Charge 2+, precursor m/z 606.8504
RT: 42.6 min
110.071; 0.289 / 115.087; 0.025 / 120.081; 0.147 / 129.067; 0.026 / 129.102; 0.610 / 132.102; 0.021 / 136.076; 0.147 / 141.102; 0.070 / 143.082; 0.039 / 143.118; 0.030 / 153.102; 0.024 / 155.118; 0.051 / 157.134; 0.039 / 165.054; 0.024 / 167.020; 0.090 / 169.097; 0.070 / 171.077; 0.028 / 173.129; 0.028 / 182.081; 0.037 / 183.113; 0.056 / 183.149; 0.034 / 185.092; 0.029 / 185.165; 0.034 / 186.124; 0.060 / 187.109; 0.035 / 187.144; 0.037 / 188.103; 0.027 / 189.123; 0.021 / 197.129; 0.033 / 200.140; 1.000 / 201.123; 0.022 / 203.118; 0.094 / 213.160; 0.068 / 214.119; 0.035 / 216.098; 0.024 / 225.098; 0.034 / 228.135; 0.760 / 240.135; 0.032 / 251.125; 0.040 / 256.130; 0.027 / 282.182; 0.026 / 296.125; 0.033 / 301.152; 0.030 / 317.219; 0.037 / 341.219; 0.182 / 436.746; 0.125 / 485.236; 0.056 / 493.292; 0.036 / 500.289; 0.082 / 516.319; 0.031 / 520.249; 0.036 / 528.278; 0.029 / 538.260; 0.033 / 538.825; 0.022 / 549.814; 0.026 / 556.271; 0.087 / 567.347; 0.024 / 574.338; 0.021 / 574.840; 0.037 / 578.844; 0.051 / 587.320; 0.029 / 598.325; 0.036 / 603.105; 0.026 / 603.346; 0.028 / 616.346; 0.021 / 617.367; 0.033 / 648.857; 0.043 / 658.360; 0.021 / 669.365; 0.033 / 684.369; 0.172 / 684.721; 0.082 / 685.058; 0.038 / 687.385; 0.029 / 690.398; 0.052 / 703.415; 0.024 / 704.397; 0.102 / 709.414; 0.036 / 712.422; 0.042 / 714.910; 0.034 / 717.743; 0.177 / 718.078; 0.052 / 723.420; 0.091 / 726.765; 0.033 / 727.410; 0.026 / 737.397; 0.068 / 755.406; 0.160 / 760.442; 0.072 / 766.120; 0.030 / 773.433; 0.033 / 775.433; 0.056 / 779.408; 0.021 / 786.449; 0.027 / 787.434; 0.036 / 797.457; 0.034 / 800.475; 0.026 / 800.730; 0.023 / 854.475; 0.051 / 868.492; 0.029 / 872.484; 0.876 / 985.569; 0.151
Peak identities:
  189.123 y2 +AV
  317.219 y3 +K
  516.319 y6 +GAA
  617.367 y7 +T
  704.397 y8 +S
  775.433 y9 +A
  872.484 y10 +P
  436.746 y10^2+
  985.569 y11 +I
  493.292 y11^2+
  228.135 b2 +NI
  341.219 b3 +I
  854.475 y10-H2O
  200.140 a2
  115.087 AA-CO internal
  129.067 GA internal
  141.102 PA-CO internal
  143.082 AA internal
  169.097 PA internal
  256.130 PAS internal
  282.182 IPA internal
  301.152 TGAA internal
  485.236 PASTGA internal
Suggested sequence: NIIPASTGAAKAV (prob. 0.99)
Bonds covered: 8 of 12
Residues whose order the peaks leave open: N1-I2, G8-A10, A12-V13

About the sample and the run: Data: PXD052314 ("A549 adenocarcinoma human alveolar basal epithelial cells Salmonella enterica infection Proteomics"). The study covers Escherichia coli and Homo sapiens. Enzyme field: none; sample not digested. The peptide ions were fragmented by HCD; the mass spectrometer was Orbitrap Exploris 480.